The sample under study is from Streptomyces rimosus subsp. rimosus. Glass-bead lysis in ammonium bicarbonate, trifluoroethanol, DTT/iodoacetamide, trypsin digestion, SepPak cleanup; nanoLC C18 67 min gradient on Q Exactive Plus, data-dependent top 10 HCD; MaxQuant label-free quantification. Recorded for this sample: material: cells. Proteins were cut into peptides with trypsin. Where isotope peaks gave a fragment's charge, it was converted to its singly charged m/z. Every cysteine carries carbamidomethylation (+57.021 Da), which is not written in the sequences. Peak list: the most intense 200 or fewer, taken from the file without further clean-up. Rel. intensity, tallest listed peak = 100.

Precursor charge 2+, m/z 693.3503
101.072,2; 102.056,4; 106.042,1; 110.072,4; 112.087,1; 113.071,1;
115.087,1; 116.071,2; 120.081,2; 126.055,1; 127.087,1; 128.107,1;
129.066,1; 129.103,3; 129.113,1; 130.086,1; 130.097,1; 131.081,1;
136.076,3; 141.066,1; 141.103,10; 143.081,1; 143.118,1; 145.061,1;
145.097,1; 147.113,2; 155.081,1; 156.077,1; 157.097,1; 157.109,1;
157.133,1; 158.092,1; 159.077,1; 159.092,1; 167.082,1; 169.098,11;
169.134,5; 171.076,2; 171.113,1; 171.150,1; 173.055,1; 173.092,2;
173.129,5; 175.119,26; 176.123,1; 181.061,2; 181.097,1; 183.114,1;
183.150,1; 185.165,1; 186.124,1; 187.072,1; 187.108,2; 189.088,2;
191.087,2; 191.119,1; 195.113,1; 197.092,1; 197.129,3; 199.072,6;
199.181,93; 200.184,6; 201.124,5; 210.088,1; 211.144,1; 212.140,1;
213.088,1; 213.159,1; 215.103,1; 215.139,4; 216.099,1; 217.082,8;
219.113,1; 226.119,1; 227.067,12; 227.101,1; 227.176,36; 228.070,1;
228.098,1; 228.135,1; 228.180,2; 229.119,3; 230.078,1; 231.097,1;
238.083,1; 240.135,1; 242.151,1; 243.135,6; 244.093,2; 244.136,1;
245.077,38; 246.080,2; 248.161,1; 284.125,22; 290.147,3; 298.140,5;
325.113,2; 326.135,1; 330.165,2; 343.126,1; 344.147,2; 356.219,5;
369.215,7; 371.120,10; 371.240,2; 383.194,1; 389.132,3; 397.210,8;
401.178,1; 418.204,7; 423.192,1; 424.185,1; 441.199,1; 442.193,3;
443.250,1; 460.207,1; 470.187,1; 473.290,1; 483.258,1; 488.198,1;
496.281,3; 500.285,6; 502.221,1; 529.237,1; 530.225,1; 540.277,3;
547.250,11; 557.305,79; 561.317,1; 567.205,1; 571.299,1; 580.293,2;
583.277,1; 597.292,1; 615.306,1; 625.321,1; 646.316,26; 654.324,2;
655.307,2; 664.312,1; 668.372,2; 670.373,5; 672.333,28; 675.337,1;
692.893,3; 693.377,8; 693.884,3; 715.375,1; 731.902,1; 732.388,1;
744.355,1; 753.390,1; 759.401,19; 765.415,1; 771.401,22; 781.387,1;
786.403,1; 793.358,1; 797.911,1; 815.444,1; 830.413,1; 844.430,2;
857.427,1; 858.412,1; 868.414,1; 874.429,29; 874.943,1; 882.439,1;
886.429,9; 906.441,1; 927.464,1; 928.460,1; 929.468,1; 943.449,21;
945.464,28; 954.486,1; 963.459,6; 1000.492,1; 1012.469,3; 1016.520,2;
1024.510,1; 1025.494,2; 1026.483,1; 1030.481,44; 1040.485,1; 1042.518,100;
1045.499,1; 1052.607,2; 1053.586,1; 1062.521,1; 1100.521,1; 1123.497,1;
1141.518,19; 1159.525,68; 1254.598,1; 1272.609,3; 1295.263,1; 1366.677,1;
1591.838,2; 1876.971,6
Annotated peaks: immonium E (102.056) | immonium R-NH3 (112.087) | int GP-CO (127.087) | immonium R (129.113) | int SG (145.061) | int GP (155.081) | y1-H2O (157.109) | y1-NH3 (158.092) | int GD (173.055) | y1 (175.119) | y1 isotope (176.123) | int PL-CO (183.150) | int DV-CO (187.108) | int ES-CO (189.088) | int ES-H2O (199.072) | a2 (199.181) | a2 isotope (200.184) | int LD-CO (201.124) | int PL (211.144) | int DV (215.103) | int IE-CO (215.139) | int ES (217.082) | b2 (227.176) | int LD (229.119) | int IE (243.135) | int IE isotope (244.136) | y2 (290.147) | int IES (330.165) | b3 (356.219) | int DGPL (383.194) | int ESGD (389.132) | b4 (443.250) | y4-NH3 (483.258) | y4 (500.285) | y5-NH3 (540.277) | y5 (557.305) | b6-H2O (597.292) | b6 (615.306) | y6-H2O (654.324) | y6-NH3 (655.307) | y6 (672.333) | y7-H2O (753.390) | y7 (771.401) | b9-H2O (868.414) | y9 (943.449) | y10-H2O (1012.469) | y10 (1030.481) | y11-H2O (1141.518) | y11 (1159.525) | y12-H2O (1254.598) | y12 (1272.609)
Best candidate: LIESGDVDGPLDR
Assignment confidence: very high, 99%
Formula: C58H96N16O23
Precursor error: +1.9 ppm
Matched intensity: 51%
Species: Streptomyces rimosus
Precursor neutral mass: 1384.686 Da